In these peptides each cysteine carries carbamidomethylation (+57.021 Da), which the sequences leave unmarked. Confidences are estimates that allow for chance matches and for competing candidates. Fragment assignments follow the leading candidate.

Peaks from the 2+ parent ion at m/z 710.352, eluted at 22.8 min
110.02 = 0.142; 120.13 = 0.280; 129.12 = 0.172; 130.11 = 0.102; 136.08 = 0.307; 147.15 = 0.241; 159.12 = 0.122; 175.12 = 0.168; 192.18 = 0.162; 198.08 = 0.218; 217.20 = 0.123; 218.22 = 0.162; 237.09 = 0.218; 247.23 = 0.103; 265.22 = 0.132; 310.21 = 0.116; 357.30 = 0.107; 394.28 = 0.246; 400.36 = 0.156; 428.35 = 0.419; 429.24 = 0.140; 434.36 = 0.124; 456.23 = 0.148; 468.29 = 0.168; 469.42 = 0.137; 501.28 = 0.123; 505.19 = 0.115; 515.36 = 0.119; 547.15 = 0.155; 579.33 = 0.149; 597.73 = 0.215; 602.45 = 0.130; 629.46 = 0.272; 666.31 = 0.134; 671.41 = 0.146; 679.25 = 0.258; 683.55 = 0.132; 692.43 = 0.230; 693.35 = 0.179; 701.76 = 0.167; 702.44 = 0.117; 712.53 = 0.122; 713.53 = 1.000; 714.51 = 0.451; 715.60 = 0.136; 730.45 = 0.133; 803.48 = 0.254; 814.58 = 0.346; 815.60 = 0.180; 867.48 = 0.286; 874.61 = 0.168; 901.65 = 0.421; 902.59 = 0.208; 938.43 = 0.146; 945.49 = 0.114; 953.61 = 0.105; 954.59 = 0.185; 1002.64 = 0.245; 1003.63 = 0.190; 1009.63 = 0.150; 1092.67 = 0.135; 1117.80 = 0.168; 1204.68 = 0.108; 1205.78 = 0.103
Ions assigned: {"147.15": "y(1) +K", "218.22": "y(2) +A", "428.35": "y(4) +PL", "515.36": "y(5) +S", "713.53": "y(7) +PT", "357.30": "y(7)²⁺", "814.58": "y(8) +T", "901.65": "y(9) +S", "1002.64": "y(10) +T", "1117.80": "y(11) +D", "1204.68": "y(12) +S", "129.12": "y(1)-H2O", "198.08": "b(3)-H2O", "501.28": "b(6)-H2O", "429.24": "y(4)+i", "714.51": "y(7)+i", "815.60": "y(8)+i", "902.59": "y(9)+i", "1003.63": "y(10)+i", "1205.78": "y(12)+i"}
What it could be:
1. GSASDTSTPTSPLAK, probability 99%
Modifications: none; Theoretical neutral mass: 1418.6889 Da; Bonds covered: 10 of 14; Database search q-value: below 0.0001; Order not fixed by the main ion series: G1-A3, P9-T10, P12-L13

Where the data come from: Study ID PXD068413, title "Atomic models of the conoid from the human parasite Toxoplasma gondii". The sample material stems from Toxoplasma gondii. Digest: trypsin. Instrument = Orbitrap Eclipse. Fragment masses are of low resolution, good to about 0.5 m/z.